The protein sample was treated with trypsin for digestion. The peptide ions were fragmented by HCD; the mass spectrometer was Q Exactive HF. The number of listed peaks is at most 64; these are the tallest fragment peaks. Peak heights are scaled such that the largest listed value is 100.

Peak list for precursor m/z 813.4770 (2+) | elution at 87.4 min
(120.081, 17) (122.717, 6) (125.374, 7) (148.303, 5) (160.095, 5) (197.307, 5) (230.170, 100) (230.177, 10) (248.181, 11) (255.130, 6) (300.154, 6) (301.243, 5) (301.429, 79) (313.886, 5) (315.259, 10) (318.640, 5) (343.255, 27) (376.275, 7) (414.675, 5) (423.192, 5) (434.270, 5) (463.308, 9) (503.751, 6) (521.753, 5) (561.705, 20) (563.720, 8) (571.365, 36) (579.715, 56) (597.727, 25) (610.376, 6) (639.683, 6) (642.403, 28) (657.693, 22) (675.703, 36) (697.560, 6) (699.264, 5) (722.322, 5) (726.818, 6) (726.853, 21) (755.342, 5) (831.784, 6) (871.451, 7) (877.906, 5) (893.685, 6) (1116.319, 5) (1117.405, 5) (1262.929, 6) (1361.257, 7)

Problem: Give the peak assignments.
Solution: 376.28 is y1; 463.31 is y2; 610.38 is y3; 871.45 is y5; 343.26 is b1; 571.37 is b3; 642.40 is b4; 315.26 is a1; 300.15 is int(VEA); 120.08 is imm. F; 230.17 is intact tag

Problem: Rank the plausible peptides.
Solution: (tmt)-LVEAITC(cam)FSK(tmt)
Conf.: 0.90